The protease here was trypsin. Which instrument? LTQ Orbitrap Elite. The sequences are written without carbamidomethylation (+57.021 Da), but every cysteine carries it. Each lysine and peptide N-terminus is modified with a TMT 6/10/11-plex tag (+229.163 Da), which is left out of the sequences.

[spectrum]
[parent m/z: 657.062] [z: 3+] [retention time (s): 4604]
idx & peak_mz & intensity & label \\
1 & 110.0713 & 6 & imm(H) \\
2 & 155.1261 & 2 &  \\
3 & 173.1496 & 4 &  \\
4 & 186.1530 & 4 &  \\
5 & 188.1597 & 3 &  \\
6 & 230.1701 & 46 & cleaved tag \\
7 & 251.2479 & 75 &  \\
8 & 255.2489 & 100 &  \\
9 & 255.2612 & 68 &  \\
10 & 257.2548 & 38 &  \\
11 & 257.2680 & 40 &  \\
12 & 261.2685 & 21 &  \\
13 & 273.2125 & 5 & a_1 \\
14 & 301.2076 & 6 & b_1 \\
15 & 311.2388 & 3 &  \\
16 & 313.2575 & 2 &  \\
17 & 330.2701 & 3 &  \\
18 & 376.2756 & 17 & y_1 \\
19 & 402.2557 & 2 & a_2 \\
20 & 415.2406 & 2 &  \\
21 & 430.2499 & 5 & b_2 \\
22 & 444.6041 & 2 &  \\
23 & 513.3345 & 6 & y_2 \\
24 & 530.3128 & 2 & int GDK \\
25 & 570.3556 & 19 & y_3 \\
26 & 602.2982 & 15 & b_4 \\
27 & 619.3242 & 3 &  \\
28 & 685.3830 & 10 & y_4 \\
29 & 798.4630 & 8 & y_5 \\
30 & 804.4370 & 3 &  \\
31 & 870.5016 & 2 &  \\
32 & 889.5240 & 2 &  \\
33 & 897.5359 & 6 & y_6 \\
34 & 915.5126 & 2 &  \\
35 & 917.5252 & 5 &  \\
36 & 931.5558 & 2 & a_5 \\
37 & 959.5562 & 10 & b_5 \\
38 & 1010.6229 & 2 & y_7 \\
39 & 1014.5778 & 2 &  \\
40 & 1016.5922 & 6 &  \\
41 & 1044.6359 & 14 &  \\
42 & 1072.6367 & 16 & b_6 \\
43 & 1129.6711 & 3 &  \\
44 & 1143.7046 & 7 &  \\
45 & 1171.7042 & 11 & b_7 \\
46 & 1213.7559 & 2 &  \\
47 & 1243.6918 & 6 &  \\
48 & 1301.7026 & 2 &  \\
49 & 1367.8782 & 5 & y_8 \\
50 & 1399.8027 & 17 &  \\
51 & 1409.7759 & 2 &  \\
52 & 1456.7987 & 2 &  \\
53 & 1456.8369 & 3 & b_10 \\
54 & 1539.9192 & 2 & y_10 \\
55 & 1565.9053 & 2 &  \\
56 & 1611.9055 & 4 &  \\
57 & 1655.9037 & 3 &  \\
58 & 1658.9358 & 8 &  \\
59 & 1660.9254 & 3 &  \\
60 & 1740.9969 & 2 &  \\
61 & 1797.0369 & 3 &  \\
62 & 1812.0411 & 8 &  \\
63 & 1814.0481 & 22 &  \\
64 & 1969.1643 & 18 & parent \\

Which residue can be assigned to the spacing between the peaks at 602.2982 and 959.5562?
The difference is 357.2580, which corresponds to lysine (K) with a TMT 6/10/11-plex tag, residue mass 357.2579.

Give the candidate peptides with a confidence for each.
AEGDKLVIDGHK (confident, 99%)

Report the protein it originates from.
Glyceraldehyde-3-phosphate dehydrogenase (A0A3Q2G876), residues 60 to 71.